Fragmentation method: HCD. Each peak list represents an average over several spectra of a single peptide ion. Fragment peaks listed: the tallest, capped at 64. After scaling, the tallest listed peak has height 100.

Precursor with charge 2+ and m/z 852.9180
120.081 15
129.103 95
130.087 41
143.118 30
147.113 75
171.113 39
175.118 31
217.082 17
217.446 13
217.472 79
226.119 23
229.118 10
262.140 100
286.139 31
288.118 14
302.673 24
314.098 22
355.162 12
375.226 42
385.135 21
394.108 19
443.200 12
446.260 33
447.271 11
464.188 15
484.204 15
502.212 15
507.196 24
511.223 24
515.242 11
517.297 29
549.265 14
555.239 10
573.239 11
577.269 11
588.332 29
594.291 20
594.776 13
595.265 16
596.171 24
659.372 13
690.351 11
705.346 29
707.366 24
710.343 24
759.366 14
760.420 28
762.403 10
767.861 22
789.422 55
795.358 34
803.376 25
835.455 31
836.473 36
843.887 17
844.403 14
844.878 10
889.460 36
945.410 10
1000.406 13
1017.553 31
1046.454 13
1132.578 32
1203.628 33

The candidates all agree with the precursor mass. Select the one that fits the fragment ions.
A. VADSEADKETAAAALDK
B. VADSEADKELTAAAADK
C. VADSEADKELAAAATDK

Candidate A.

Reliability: 99%
Fragment assignments:
| m/z | ion |
|---|---|
| 129.103 | y1-H2O |
| 130.087 | y1-NH3 |
| 143.118 | a2 |
| 147.113 | y1 |
| 171.113 | b2 |
| 217.082 | int. SE |
| 229.118 | int. LD |
| 262.140 | y2 |
| 286.139 | b3 |
| 288.118 | int. SEA |
| 355.162 | b4-H2O |
| 375.226 | y3 |
| 446.260 | y4 |
| 447.271 | y4 13C |
| 484.204 | b5-H2O |
| 502.212 | b5 |
| 517.297 | y5 |
| 555.239 | b6-H2O |
| 573.239 | b6 |
| 588.332 | y6 |
| 594.776 | b12++ |
| 659.372 | y7 |
| 710.343 | y14++ |
| 760.420 | y8 |
| 767.861 | y15++ |
| 803.376 | y16++ |
| 844.403 | parent-NH3++ |
| 889.460 | y9 |
| 945.410 | b9 |
| 1017.553 | y10 |
| 1046.454 | b10 |
| 1132.578 | y11 |
| 1203.628 | y12 |